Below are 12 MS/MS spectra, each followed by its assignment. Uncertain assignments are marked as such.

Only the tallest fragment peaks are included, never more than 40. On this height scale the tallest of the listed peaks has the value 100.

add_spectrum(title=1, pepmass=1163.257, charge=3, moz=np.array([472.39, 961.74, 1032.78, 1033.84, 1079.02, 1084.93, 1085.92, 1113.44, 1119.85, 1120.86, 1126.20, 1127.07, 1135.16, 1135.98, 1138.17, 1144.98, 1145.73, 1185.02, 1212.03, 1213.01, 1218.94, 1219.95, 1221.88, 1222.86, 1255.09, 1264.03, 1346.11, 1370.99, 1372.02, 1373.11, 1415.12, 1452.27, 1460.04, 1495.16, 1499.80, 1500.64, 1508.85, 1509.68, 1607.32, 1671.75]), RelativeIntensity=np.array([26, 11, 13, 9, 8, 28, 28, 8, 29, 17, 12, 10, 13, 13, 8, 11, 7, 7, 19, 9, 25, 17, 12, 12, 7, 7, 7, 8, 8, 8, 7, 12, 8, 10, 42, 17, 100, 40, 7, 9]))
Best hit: none found

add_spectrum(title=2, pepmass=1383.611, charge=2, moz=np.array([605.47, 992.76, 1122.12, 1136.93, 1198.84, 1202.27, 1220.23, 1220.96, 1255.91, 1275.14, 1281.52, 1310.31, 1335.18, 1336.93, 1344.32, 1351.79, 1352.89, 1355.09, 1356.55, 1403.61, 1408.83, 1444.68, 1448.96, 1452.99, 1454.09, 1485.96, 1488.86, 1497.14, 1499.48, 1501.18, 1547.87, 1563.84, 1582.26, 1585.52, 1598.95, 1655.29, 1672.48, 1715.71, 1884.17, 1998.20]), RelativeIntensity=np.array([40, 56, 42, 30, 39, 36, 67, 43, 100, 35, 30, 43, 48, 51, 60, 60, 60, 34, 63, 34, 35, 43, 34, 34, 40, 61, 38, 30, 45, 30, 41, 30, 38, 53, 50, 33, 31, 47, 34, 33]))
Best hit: QEAPETLDTSLETETEGSNEAEETR
Posterior probability: 60%
Marked peaks: 1351.79 = y12+; 1352.89 = y12+ isotope; 992.76 = y9+; 605.47 = y5+; 1452.99 = y13+; 1998.20 = y18+; 1563.84 = y14-H2O+

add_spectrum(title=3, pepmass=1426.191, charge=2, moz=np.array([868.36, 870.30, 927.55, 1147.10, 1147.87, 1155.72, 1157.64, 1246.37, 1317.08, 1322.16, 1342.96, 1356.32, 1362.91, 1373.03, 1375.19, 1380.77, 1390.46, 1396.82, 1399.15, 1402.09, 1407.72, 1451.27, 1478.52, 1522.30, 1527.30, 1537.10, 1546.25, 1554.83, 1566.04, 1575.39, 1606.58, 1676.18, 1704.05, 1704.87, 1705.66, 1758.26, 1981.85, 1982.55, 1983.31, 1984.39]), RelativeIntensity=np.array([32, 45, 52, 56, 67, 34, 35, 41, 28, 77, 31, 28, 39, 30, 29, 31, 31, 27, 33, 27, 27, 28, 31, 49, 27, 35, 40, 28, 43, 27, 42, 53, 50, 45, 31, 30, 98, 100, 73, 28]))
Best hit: not identified

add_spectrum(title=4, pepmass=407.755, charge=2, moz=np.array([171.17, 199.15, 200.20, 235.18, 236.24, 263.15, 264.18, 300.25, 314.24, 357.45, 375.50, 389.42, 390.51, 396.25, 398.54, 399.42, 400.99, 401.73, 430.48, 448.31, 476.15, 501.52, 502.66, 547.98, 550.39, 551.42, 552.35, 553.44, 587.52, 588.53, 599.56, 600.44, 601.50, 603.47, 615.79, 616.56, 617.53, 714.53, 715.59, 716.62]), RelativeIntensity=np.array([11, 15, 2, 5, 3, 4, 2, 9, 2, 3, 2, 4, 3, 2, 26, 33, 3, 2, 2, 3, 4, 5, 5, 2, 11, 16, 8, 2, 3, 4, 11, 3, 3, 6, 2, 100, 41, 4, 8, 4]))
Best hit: VVDAVIAK
Posterior probability: 60%
Marked peaks: 616.56 = y6+; 617.53 = y6+ isotope; 398.54 = p-H2O++; 199.15 = b2+; 599.56 = y6-NH3+; 171.17 = a2+; 715.59 = y7+; 501.52 = y5+; 716.62 = y7+ isotope; 600.44 = y6-NH3+ isotope; 430.48 = y4+

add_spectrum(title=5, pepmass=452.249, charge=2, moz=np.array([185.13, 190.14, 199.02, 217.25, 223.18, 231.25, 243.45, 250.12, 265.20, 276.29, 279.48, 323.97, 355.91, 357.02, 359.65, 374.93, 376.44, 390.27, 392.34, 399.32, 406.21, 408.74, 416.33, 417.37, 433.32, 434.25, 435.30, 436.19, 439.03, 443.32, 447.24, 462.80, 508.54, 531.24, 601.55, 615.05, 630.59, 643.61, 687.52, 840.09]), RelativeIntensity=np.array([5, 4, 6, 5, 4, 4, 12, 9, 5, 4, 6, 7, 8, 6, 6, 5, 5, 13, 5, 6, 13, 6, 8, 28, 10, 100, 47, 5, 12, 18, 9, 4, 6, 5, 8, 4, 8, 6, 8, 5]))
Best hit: unassigned

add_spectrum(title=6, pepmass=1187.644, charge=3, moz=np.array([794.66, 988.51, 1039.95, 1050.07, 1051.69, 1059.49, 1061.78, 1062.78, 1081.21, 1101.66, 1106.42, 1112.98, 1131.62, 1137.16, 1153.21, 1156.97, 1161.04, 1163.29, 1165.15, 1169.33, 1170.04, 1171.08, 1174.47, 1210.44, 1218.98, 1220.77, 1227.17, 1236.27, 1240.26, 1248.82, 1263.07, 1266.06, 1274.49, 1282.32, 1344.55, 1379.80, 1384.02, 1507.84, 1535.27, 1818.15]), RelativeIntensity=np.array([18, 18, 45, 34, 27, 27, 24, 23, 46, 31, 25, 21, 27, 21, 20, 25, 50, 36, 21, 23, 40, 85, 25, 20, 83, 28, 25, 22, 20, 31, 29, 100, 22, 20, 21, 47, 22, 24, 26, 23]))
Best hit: no confident match

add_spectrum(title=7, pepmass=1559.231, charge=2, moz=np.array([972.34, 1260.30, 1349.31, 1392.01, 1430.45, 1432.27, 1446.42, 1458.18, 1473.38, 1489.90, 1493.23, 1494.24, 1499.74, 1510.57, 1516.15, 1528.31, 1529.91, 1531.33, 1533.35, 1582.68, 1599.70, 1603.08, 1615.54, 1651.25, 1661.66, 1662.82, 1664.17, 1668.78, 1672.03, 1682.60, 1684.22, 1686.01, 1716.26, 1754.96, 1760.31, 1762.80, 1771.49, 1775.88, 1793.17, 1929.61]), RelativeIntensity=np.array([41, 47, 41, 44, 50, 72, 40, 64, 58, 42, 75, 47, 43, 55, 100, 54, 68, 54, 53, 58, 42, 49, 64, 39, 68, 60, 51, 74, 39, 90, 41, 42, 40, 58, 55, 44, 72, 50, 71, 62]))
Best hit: NVENYHAEVEQAAFSPGSFVPGIEASPDR
Posterior probability: 60%
Marked peaks: 1516.15 = y15+; 1603.08 = b14+

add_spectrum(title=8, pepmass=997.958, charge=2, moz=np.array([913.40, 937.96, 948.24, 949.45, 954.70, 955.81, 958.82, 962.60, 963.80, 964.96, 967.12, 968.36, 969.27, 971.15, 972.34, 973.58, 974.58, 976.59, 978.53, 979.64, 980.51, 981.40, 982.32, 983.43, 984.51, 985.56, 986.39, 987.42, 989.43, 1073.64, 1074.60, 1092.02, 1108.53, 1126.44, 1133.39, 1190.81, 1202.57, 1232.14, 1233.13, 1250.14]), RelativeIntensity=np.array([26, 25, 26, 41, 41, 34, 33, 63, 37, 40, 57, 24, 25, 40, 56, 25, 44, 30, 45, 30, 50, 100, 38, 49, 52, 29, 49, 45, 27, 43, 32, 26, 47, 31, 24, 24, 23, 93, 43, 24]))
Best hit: no reliable match

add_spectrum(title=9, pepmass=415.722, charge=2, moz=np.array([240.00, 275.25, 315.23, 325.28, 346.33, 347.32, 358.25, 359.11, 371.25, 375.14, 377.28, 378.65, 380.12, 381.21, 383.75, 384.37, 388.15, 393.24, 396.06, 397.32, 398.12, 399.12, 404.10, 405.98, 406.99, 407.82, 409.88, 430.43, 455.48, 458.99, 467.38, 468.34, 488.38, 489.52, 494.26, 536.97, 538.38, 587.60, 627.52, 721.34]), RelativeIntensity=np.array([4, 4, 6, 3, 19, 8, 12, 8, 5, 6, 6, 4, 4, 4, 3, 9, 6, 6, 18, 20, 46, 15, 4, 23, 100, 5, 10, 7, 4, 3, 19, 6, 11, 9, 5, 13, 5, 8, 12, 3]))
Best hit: ENVAAAQK
Posterior probability: 65%
Marked peaks: 406.99 = p-H2O++; 397.32 = b4-NH3+; 346.33 = y3+; 467.38 = b5-H2O+; 488.38 = y5+; 587.60 = y6+; 315.23 = a3+; 538.38 = b6-H2O+; 275.25 = y2+; 325.28 = b3-H2O+

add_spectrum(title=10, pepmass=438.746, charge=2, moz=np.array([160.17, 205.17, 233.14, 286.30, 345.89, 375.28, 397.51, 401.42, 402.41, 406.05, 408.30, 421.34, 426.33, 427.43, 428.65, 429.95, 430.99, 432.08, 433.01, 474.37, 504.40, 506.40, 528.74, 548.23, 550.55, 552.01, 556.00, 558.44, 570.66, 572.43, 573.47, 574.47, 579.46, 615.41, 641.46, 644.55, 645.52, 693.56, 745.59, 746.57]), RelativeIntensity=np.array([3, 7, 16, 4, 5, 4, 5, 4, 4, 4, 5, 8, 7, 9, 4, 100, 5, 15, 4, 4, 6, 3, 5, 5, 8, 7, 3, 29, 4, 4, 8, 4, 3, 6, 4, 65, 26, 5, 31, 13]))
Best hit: MTAAELLK
Posterior probability: 75%
Marked peaks: 429.95 = p-H2O++; 644.55 = y6+; 745.59 = y7+; 645.52 = y6+ isotope; 233.14 = b2+; 746.57 = y7+ isotope; 573.47 = y5+; 205.17 = a2+; 504.40 = b5+; 574.47 = y5+ isotope; 286.30 = b3-H2O+; 375.28 = b4+

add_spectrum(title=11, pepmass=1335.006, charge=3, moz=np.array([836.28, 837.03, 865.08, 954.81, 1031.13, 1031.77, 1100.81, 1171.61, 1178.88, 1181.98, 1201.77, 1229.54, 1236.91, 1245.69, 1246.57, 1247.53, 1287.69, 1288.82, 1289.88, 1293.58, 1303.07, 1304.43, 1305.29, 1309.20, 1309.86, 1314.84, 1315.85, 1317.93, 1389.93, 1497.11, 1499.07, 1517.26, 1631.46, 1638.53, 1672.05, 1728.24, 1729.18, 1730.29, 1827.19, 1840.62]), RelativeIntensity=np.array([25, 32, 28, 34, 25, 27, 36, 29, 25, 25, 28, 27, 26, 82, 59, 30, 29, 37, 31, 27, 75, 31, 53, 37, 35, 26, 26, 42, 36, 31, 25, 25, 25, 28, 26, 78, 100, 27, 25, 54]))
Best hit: VGEISQTVDSNALTVQNSVSFVGPLATTSFSASASFEVR
Posterior probability: 60%
Marked peaks: 1288.82 = y12+; 1389.93 = y13+; 1100.81 = y10+; 1289.88 = y12+ isotope; 1201.77 = b12+; 1314.84 = b13+; 1315.85 = b13+ isotope; 1031.13 = y20++; 1827.19 = y18+; 1517.26 = b30-H2O++; 836.28 = y16++

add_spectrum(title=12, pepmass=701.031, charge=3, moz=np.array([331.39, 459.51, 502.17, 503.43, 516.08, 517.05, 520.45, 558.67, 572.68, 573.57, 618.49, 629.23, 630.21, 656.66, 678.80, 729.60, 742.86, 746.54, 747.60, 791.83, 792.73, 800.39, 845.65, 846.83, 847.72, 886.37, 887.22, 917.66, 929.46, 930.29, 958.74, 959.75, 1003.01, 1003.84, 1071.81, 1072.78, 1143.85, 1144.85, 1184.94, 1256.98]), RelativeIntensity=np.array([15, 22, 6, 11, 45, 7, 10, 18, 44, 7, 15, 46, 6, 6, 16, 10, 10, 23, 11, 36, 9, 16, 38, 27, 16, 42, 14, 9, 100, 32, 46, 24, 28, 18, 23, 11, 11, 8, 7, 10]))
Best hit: PFFQPYHLIIVQDGDPSK
Posterior probability: 90%
Modifications: none
Elemental formula: C100H145N23O27
Intensity explained: 80%
Residues whose order the peaks leave open: F3-Q4, P5-H7, G14-D15, P16-K18
Marked peaks: 929.46 = y16++; 629.23 = b10++; 958.74 = y9+; 516.08 = b8++; 572.68 = b9++; 886.37 = b15++; 845.65 = y8+; 791.83 = y14++; 1003.01 = y17++; 959.75 = y9+ isotope; 746.54 = y7+; 1071.81 = y10+; 459.51 = b7++; 800.39 = b13++; 678.80 = b11++; 618.49 = y6+; 331.39 = y3+; 1143.85 = b9+; 503.43 = y5+; 747.60 = y7+ isotope; 1072.78 = y10+ isotope; 729.60 = y7-NH3+; 520.45 = b4+; 742.86 = b12++; 1256.98 = b10+; 917.66 = b7+; 1144.85 = b9+ isotope; 1184.94 = y11+

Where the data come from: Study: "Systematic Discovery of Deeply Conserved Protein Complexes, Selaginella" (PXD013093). Source species: Selaginella moellendorffii. The proteins were cleaved with trypsin. The instrument used was Orbitrap Fusion Lumos. Fragment tolerance: 0.5 m/z.